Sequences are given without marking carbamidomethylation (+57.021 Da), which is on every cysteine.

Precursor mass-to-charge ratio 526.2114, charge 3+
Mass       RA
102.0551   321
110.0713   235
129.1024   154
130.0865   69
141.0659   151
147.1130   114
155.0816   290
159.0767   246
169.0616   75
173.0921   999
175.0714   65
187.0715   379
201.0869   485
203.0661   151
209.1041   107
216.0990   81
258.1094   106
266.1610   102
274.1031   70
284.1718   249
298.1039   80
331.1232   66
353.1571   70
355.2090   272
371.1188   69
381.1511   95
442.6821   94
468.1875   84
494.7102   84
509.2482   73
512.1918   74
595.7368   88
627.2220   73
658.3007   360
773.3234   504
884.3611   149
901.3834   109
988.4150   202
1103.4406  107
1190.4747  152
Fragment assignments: 102.0551 imm(E); 110.0713 imm(H); 129.1024 y1-H2O; 130.0865 y1-NH3; 147.1130 y1; 159.0767 int. EG-CO; 169.0616 int. EG-H2O; 173.0921 a2; 175.0714 int. SD-CO; 187.0715 int. EG; 201.0869 b2; 203.0661 int. SD; 209.1041 int. AH; 216.0990 int. SQ; 258.1094 b3; 266.1610 y2-H2O; 274.1031 int. GES; 284.1718 y2; 331.1232 int. DSQ; 355.2090 y3; 381.1511 int. GDAH; 442.6821 y8-NH3^2; 494.7102 y9^2; 509.2482 y5-H2O; 595.7368 y11^2; 658.3007 y6; 773.3234 y7; 884.3611 y8-NH3; 901.3834 y8; 988.4150 y9; 1103.4406 y10; 1190.4747 y11
Putative peptide: AEGESDSQDMGDAHK (high)
Modified residues: none | Formula: C60H93N19O29S | Theoretical neutral mass: 1575.6107 Da | Precursor error: +1.0 ppm | Neutral mass: 1575.612 Da

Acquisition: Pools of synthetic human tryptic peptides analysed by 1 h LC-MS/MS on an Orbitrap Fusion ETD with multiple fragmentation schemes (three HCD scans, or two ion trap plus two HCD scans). Sample details: run type: standard. Which fragmentation method? HCD. These are synthetic peptides, not a digest.